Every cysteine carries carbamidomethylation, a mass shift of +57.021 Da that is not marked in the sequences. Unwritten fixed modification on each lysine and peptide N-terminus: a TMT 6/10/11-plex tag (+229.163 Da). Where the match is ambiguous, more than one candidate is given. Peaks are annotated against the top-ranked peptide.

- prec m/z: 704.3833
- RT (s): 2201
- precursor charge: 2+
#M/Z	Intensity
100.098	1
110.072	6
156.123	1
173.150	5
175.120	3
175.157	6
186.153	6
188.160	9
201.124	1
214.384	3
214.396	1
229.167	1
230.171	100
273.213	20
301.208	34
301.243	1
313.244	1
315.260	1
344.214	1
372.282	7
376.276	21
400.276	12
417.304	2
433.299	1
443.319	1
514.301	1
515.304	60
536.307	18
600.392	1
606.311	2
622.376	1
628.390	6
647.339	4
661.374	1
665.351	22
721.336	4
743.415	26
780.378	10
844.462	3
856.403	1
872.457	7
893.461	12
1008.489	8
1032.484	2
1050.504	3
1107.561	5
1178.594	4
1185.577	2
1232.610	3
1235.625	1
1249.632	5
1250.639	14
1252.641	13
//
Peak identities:
m/z 376.28: y1 +K
m/z 536.31: y2 +C
m/z 665.35: y3 +E
m/z 780.38: y4 +D
m/z 893.46: y5 +I
m/z 1008.49: y6 +D
m/z 1107.56: y7 +V
m/z 301.21: b1 +A
m/z 400.28: b2 +V
m/z 515.30: b3 +D
m/z 628.39: b4 +I
m/z 743.42: b5 +D
m/z 872.46: b6 +E
m/z 1032.48: b7 +C
m/z 647.34: y3-H2O
m/z 273.21: a1
m/z 372.28: a2
m/z 600.39: a4
m/z 844.46: a6
m/z 230.17: cleaved tag
What it could be:
- AVDIDECK, probability 99%
Modified residues: only the fixed ones
Error: +2.8 ppm
Explained intensity: 78%
Cleavages seen: 7 of 7
Protein match: Fibrillin-2 (Fbn2, Q61555)
Species: Mus musculus
Observed mass: 1406.752 Da

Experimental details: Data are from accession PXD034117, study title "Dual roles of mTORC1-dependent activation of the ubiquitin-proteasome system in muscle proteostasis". Sample source (organism): Mus musculus. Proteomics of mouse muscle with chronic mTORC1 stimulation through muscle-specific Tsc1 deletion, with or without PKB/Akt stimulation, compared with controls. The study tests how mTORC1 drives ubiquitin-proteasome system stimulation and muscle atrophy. Recorded for this sample: material: skeletal muscle. Digestion of the proteins employed trypsin. Mass spectrometer used: Q Exactive HF.